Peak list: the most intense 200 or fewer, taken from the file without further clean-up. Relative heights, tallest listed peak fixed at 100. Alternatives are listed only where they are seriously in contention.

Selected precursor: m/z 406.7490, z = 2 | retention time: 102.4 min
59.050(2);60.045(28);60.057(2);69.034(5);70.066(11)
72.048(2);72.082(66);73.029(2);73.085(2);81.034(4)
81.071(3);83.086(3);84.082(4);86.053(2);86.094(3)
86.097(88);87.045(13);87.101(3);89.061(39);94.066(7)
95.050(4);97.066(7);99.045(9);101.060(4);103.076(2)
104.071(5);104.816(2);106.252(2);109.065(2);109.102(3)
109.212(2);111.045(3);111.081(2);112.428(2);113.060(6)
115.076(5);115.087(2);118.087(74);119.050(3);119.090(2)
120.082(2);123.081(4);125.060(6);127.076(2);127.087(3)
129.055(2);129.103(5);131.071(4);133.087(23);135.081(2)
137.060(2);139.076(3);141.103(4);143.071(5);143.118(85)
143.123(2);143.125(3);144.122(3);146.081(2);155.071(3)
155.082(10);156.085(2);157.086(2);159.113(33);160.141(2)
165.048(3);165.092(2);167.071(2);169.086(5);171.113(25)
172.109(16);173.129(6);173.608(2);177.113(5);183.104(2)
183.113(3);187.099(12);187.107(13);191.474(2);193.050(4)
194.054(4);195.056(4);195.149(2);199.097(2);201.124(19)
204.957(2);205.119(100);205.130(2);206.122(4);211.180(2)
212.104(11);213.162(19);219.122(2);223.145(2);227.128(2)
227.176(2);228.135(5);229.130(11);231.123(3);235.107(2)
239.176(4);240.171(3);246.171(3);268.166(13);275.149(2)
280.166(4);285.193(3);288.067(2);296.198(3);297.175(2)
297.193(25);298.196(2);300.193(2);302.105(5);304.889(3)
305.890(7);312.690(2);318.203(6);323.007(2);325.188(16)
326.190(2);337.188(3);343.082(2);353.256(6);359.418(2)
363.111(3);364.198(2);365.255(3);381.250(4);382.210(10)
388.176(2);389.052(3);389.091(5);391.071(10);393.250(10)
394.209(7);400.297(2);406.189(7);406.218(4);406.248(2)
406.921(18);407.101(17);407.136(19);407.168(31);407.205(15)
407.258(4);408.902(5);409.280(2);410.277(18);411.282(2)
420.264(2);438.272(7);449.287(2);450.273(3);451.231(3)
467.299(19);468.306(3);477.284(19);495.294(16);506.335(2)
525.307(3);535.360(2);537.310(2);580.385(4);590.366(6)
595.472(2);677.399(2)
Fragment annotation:
118.087  y1 +V
205.119  y2 +S
318.203  y3 +I
171.113  b2 +GL
228.135  b3 +G
325.188  b4 +P
382.210  b5 +G
495.294  b6 +L
187.107  y2-H2O
300.193  y3-H2O
364.198  b5-H2O
477.284  b6-H2O
590.366  b7-H2O
677.399  b8-H2O
143.118  a2
297.193  a4
467.299  a6
127.087  internal GP-CO
155.082  internal GP
173.129  internal IS-CO
183.113  internal IS-H2O
201.124  internal IS
212.104  internal GPG
227.176  internal LI
268.166  internal LGP
381.250  internal PGLI
60.045  Imm-S
70.066  Imm-P
72.082  Imm-V
86.097  Imm-L/I
73.085  Imm-V isotope
87.101  Imm-L/I isotope
119.090  y1 isotope
144.122  a2 isotope
156.085  internal GP isotope
206.122  y2 isotope
298.196  a4 isotope
326.190  b4 isotope
468.306  a6 isotope
Top hit: GLGPGLISV
Chance of being right: 0.80
Not ruled out: AGPVGLLSV [0.10]; VPAGGLLSV [0.10]
The evidence is split between these peptides.

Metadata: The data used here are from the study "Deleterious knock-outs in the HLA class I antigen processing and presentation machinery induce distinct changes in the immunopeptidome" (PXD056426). In terms of species, the sample is from Homo sapiens. Sample details: strain: HAP1; material: cultured cells; extract: HLA class I immunopeptides (W6/32 immunoprecipitation). The peptides were measured without protease digestion. Spectra from Q Exactive HF, fragmentation method HCD.